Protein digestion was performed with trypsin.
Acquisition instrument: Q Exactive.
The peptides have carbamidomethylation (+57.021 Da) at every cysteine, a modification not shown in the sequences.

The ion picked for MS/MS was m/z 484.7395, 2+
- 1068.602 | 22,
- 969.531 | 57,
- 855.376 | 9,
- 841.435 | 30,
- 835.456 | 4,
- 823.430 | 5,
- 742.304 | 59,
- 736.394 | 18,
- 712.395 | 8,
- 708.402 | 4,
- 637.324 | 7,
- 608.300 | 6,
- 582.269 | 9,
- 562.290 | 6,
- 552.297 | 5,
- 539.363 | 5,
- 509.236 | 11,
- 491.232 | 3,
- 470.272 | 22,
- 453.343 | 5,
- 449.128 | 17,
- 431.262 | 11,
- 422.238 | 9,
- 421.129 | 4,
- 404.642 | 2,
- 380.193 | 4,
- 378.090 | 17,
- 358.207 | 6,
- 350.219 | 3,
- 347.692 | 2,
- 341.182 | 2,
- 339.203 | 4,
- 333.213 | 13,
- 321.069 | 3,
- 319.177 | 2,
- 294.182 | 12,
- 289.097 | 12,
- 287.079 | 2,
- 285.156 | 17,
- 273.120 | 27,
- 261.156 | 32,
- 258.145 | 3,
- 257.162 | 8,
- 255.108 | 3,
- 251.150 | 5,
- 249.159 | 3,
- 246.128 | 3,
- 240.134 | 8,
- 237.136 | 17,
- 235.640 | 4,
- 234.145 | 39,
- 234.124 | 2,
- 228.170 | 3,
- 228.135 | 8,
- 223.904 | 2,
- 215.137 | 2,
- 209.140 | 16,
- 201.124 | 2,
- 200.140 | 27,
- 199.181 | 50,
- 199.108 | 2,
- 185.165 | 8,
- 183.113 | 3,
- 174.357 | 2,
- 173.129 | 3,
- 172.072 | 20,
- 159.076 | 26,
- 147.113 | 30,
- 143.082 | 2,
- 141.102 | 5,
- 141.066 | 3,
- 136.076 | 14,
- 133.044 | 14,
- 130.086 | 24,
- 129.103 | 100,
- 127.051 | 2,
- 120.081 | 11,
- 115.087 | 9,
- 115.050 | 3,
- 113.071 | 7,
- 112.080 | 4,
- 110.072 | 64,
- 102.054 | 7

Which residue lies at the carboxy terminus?
K = lysine.

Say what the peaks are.
147.113: y1 +K | 294.182: y2 +F | 422.238: y4 +GA | 582.269: y5 +C | 742.304: y6 +C | 855.376: y7 +I | 129.103: y1-18 | 130.086: y1-17 | 199.181: a2 | 289.097: CGA internal | 378.090: CCG internal | 449.128: CCGA internal | 120.081: immonium F | 133.044: immonium C(cam)

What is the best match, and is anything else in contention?
#1 IICCGAFK (near certain, 99%)
Probable co-eluting peptide: TGNIVKEEIHVSK, charge 3, m/z 485.27; its peaks: 159.076: b2 | 234.145: y2 | 273.120: b3 | 333.213: y3 | 470.272: y4 | 712.395: y6 | 969.531: y8 | 1068.602: y9